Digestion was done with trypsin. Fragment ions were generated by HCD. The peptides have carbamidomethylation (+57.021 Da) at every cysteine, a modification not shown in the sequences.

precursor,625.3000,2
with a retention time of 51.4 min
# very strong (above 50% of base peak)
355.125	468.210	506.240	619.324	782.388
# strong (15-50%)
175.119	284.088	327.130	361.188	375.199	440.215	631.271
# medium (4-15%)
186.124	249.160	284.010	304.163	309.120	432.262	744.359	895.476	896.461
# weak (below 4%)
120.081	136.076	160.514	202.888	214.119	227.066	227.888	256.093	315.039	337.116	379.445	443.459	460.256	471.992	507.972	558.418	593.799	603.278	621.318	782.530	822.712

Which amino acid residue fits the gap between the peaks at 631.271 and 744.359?
The gap equals 113.088 and corresponds to leucine or isoleucine (L/I), which has a residue mass of 113.084.

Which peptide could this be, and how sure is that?
(pyro)-QDGALYLMAER
Estimated confidence: firm

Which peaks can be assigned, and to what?
136.076 [immonium Y], 175.119 [y1], 227.066 [b2], 256.093 [a3], 284.088 [b3], 304.163 [y2], 327.130 [a4], 337.116 [b4-H2O], 355.125 [b4], 375.199 [y3], 440.215 [a5], 468.210 [b5], 506.240 [y4], 603.278 [a6], 619.324 [y5], 631.271 [b6], 744.359 [b7], 782.388 [y6], 895.476 [y7]

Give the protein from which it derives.
General transcription factor IIH subunit 1 (GTF2H1, P32780), residues 20 to 30.

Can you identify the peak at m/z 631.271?
Identity of m/z 631.271: b6 - the first 6 residues (QDGALY), charge 1+.

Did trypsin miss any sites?
Missed sites: 0.

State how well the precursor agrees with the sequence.
The calculated value is m/z 625.2977, and the resulting error is +3.7 ppm.